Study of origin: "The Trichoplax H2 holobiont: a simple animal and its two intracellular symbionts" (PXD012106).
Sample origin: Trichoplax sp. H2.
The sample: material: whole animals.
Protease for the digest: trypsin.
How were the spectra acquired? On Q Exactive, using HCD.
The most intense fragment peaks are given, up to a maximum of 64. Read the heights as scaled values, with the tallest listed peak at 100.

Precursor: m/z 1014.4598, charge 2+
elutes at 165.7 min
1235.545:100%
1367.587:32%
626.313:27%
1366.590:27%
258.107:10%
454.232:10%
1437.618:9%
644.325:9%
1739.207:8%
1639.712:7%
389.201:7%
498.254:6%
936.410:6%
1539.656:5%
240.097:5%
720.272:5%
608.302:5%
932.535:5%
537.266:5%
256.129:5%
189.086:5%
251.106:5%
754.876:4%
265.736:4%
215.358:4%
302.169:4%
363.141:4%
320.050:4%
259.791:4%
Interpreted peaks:
498.254  y4
1235.545  y11
1366.590  y12 +M
1437.618  y13 +A
1639.712  y15 +TT
189.086  b2 +TS
389.201  b4 +SL
1367.587  b14
258.107  b3-18
644.325  b7-18
302.169  int(SLT)
Hits:
#1 TSSLTTAMPSDTSSYTYSK, 0.90
Mods: none | Elemental formula: C85H134N20O35S | Theoretical neutral mass: 2026.9041 Da | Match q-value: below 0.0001 | From protein: DOMON domain-containing protein (TRIADDRAFT_64351, B3SB41) | Order not fixed by the main ion series: T1-S2, S3-L4, P9-S14, T16-K19